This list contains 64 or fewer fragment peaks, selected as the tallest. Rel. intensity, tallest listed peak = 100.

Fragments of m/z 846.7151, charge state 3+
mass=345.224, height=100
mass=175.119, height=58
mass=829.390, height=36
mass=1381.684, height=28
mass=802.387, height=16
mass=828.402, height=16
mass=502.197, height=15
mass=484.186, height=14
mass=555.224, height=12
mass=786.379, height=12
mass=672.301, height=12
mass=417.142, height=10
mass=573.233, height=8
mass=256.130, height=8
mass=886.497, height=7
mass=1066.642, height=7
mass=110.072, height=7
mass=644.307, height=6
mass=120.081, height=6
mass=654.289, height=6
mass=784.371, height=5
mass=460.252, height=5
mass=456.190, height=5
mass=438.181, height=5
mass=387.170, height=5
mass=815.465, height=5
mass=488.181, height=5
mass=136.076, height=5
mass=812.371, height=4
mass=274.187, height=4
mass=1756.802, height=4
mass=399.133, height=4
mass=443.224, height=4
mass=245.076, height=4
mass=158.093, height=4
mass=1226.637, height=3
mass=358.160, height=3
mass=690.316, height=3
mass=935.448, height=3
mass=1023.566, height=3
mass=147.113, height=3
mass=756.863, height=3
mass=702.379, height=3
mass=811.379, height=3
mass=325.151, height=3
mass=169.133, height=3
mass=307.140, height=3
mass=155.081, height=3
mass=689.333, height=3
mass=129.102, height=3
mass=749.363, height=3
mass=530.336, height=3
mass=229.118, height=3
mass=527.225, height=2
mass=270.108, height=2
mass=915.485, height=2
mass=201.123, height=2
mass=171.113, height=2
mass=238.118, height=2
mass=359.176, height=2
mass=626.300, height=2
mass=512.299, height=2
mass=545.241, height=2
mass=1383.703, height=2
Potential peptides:
- EGTM[+15.9949]AYLDEMPTC[+57.0215]HALAEVLDR 90%
Modified residues: oxidation on M4 and carbamidomethylation on C13
Elemental formula: C106H168N28O38S3
Monoisotopic mass: 2537.1236 Da
Precursor mass error: -0.1 ppm
Bond coverage: 9 of 21
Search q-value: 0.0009
Precursor neutral mass: 2537.123 Da
Stretches of unproven order: E1-Y6, D8-E9, P11-C13, A17-D21
Labelled peaks:
y1: 175.119
y12: 1381.684
b4-H2O: 417.142
y8: 886.497
imm H: 110.072
y7: 815.465
b5-H2O: 488.181
imm Y: 136.076
y15: 1756.802
y1-NH3: 158.093
int(LDE): 358.160
y16++: 935.448
y9: 1023.566
y13++: 756.863
y6: 702.379
b3-H2O: 270.108

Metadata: Species in the dataset: Spodoptera frugiperda and Trichoplusia ni. Experimental condition: strain: Sf21; material: cells; extract: tryptic peptides, high pH reversed-phase prefractionated; method: MaxQuant Andromeda peak list, HCD FTMS. enzyme=trypsin. The software merged each recognised isotope cluster into one peak at charge 1.